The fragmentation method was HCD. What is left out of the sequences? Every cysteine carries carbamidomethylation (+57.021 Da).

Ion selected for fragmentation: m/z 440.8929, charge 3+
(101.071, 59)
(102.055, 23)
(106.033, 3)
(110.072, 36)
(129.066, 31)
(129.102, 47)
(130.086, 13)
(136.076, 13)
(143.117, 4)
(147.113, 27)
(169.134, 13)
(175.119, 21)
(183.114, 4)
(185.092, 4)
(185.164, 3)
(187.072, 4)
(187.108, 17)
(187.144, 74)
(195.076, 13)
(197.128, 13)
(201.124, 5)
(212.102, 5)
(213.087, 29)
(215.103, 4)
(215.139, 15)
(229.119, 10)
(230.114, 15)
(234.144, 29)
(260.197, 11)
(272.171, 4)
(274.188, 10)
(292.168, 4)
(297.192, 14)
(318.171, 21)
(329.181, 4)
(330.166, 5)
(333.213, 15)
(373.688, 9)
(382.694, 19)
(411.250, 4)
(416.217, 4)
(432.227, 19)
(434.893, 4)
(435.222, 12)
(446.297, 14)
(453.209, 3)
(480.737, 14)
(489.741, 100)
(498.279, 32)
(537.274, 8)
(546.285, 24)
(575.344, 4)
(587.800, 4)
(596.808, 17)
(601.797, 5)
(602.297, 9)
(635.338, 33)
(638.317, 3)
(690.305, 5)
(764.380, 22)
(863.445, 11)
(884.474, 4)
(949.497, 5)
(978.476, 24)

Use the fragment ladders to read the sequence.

The precursor is at m/z 440.8929, its charge is 3+, and its neutral mass is 1319.657 Da.

Series: y; read from: C-terminus; start: water plus a proton (19.018):
y1 175.119: +156.101 = R
y2 274.188: +99.069 = V
y3 411.250: +137.062 = H
y4 498.279: +87.029 = S
y5 635.338: +137.059 = H
y6 764.380: +129.042 = E
y7 863.445: +99.065 = V
y8 978.476: +115.031 = D
Remaining mass between the last y ion and MH+: 342.19 = a gap that may be R + W (this step gives no order)

b ions, from the N-terminus, starting at a proton (1.007):
b? 129.066: +128.059 = a gap that may be Q, or A + G (this step gives no order)
b? 230.114: +101.048 = T

Given the precursor mass, the b ion at 230.114 and the y ion at 978.476 break bonds that are 113.08 apart: L/I

What the steps support is (128.059 Da)TLDVEHSHVR; they leave the rest open. L stands for leucine or isoleucine, which have the same mass.

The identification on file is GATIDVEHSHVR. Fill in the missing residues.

GA weighs 128.059, for the gap of 128.059.
Total: 1319.658 Da calculated, 1319.657 Da from the precursor.

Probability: 0.99
Ions assigned:
101.071 a2
102.055 immonium E
110.072 immonium H
129.066 b2
175.119 y1
187.108 int(DV-28)
187.144 int(TI-28)
197.128 int(TI-18)
201.124 int(ID-28)
212.102 b3-18
215.103 int(DV)
215.139 int(TI)
229.119 int(ID)
230.114 b3
274.188 y2
318.171 y5(2+)
330.166 int(TID)
373.688 y6-18(2+)
382.694 y6(2+)
411.250 y3
432.227 y7(2+)
434.893 precursor-18(3+)
435.222 precursor-17(3+)
453.209 int(VEHS)
480.737 y8-18(2+)
489.741 y8(2+)
498.279 y4
537.274 y9-18(2+)
546.285 y9(2+)
587.800 y10-18(2+)
596.808 y10(2+)
635.338 y5
764.380 y6
863.445 y7
978.476 y8